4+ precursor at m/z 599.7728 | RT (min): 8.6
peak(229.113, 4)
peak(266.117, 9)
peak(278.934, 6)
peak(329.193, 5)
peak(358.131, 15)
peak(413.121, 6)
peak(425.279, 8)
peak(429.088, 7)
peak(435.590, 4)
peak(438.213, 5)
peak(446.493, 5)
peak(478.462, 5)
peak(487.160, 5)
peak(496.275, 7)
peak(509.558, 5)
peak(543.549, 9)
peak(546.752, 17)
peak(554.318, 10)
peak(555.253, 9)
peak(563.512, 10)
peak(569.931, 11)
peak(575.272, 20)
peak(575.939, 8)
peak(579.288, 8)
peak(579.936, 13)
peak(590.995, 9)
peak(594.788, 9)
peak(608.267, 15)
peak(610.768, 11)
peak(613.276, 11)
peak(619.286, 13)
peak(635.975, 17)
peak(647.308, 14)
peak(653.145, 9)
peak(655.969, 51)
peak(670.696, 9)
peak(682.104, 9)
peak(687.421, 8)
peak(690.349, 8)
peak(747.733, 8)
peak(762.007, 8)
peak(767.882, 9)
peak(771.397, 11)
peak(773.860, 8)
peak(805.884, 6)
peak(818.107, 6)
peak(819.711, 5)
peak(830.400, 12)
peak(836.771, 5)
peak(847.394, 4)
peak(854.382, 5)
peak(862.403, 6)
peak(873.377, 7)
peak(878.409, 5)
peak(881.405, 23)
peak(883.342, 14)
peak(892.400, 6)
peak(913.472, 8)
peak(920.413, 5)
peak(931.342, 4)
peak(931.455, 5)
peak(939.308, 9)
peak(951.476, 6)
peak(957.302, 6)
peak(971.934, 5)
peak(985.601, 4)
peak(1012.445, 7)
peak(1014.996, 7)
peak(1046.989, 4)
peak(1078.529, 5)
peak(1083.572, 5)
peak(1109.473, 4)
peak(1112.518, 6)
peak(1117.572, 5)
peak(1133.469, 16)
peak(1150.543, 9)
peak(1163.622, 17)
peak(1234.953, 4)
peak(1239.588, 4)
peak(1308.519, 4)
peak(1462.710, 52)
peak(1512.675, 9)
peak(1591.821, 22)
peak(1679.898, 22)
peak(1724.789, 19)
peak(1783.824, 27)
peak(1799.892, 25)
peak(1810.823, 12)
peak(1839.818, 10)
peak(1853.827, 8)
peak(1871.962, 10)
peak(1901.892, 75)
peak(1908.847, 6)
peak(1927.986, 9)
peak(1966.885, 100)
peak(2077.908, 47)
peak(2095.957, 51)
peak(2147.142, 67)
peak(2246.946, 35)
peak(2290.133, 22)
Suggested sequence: (ac)-ASTEGANNM(ox)PKQVEVRMHDSH (near certain)
Calculated monoisotopic mass: 2395.0645 Da
Precursor error: -1.0 ppm
Explained intensity: 28%
Bond coverage: 10 of 20
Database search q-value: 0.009
From protein: Excitatory amino acid transporter 2 (Slc1a2, P43006)
Protein positions: 2-22
Species: Mus musculus
Neutral mass: 2395.062 Da
Residues the ladder does not order: A1-E4, N8-M9, P10-K11, V13-E14, V15-M17, D19-H21
Fragment matches: y(3) 358.131; y(9)-17(2+) 546.752; y(9)(2+) 555.253; y(14)(3+) 575.272; y(10)-17(2+) 610.768; y(15)(3+) 613.276; y(10)(2+) 619.286; y(17)(3+) 655.969; y(14)-64(2+) 830.400; y(14)(2+) 862.403; y(7) 881.405; y(12) 1462.710; b(17) 1901.892; y(16) 1908.847; y(18)-17 2077.908

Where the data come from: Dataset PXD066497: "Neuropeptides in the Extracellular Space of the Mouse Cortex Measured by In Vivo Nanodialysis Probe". The origin of the sample is Mus musculus. Note that the peptides were measured with no protease digestion. Measured on timsTOF Pro.